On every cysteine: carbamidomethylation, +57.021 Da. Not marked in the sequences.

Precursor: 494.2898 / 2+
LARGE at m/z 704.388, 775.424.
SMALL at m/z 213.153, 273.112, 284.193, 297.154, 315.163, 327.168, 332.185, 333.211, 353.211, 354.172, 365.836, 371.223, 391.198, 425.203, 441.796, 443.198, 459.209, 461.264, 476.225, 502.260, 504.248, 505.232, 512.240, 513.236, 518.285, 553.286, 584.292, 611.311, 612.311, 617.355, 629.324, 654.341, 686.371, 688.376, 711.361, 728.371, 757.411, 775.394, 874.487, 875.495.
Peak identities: 333.211 [y3 +SVK]; 461.264 [y4 +Q]; 518.285 [y5 +G]; 617.355 [y6 +V]; 704.388 [y7 +S]; 775.424 [y8 +A]; 874.487 [y9 +V]; 213.153 [b2 +IV]; 284.193 [b3 +A]; 371.223 [b4 +S]; 686.371 [y7-H2O]; 757.411 [y8-H2O]; 353.211 [b4-H2O]; 297.154 [int(QSV-H2O)]; 315.163 [int(QSV)]
Ranking:
1. IVASVGQSVK (prob. 0.99)
Modifications: none | Chemical formula: C43H78N12O14 | Mass error: -11.1 ppm | Share of listed intensity explained: 79% | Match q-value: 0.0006 | Observed mass: 986.565 Da

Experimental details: Peptides were generated by digestion with trypsin.